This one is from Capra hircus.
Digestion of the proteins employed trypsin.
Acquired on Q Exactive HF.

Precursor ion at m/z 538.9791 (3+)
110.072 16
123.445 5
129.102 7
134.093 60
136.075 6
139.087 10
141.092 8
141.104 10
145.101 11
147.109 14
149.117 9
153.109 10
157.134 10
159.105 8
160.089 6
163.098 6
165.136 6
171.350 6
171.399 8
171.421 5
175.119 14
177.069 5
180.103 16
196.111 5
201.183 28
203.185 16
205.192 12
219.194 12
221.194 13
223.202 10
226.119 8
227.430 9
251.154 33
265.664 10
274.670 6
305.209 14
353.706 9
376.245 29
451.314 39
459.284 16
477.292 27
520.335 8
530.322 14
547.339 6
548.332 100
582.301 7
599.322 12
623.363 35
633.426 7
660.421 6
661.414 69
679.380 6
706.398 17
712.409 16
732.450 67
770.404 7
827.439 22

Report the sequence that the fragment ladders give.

Charge 3+ and m/z 538.9791 put the neutral mass of the precursor at 1613.915 Da.

We read the y series from the C-terminus, starting from water plus a proton (19.018):
y1 451.314: +432.296 = K(+304.21)
y3 623.363: +172.049 = a gap consistent with D + G
y4 770.404: +147.041 = M(+15.99)
Step from the final y ion to the whole peptide (MH+): 844.52 = an open gap

Start at 1.007 (a proton) and follow the b series from the N-terminus:
b1 376.245: +375.238 = A with the terminal +304.21
b2 477.292: +101.047 = T
b3 548.332: +71.040 = A
b4 661.414: +113.082 = L/I
b5 732.450: +71.036 = A

b 732.450 plus y 770.404 differs from the neutral mass plus two protons by 113.08 = L/I

Partial sequence: [+304.2054]-ATALALM[+15.9949][172.049]K[+304.2054]. I and L are not distinguished.

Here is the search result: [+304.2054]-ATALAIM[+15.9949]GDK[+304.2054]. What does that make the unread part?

- GD: calculated 172.048, observed 172.049
Its calculated mass is 1613.927 Da, and the precursor gives 1613.915.

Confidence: secure, 99%
Matched peaks:
  274.670 y(2)-H2O++
  305.209 tag ion
  376.245 b(1)+
  451.314 y(1)+
  459.284 b(2)-H2O+
  477.292 b(2)+
  520.335 a(3)+
  530.322 b(3)-H2O+
  548.332 b(3)+
  623.363 y(3)+
  661.414 b(4)+
  706.398 y(4)-CH4SO+
  732.450 b(5)+
  770.404 y(4)+